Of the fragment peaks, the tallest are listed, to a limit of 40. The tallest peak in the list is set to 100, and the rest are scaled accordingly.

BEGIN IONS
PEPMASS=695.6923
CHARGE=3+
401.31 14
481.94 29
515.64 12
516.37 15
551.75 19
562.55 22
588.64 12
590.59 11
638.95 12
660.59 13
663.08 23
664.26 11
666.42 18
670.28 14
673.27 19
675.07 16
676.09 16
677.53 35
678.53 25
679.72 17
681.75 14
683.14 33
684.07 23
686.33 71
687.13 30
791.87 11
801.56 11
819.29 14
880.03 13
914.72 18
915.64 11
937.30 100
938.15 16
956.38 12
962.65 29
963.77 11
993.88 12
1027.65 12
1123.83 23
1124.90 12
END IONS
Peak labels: 481.94 = y(8)++; 562.55 = b(10)++; 673.27 = y(12)++; 791.87 = b(14)++; 937.30 = y(16)++; 956.38 = b(17)++; 962.65 = y(8); 963.77 = y(8) M+1; 993.88 = y(17)++
Assignment: VLDEQRPGEVPDFVEVTR (prob. 90%)
Theoretical neutral mass: 2084.0538 Da | Precursor error: +0.6 ppm | Intensity explained: 30% | Cleavages seen: 6 of 17 | Residues the ladder does not order: D3-R6, P7-V10, P11-V14, E15-T17

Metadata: The specimen is from Selaginella moellendorffii. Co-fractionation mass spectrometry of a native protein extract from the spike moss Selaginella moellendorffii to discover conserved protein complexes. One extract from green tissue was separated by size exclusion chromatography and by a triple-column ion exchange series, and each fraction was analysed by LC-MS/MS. Conditions of this sample: run type: fraction series; material: green tissue; extract: native protein extract, size exclusion chromatography; fraction: SEC fraction 06. The peptides come from proteins digested with trypsin. Acquired on Orbitrap Fusion Lumos. Low-resolution MS/MS; allow 0.5 m/z on fragment masses.